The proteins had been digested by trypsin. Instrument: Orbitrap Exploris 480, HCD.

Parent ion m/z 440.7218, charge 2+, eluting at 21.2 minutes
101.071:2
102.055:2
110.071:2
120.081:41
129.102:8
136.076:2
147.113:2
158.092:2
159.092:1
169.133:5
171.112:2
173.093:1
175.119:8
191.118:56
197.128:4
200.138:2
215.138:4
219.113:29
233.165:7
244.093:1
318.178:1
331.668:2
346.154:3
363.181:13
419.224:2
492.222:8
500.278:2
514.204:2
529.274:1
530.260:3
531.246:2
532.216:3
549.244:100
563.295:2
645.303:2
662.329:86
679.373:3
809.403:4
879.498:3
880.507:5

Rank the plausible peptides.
{"AFIGEGMR": "confident"}

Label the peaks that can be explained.
imm(E)	102.06
imm(F)	120.08
y1-NH3	158.09
internal IG	171.11
y1	175.12
a2	191.12
b2	219.11
internal GEG	244.09
y6^2	331.67
y3-NH3	346.15
y3	363.18
y4	492.22
y5-NH3	532.22
y5	549.24
y6-NH3	645.30
y6	662.33
y7	809.40

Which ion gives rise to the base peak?
That peak, m/z 549.244, is y5: the last 5 residues (GEGMR), charge 1+.

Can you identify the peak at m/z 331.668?
The annotation at m/z 331.668 is y6^2, which stands for the last 6 residues (IGEGMR), charge 2+.

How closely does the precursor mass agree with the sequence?
m/z (calc) = 440.7209; error = +2.0 ppm.

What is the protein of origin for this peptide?
DNA topoisomerase (ATP-hydrolyzing) (Amuc_1194, B2URD4), residues 562 to 569.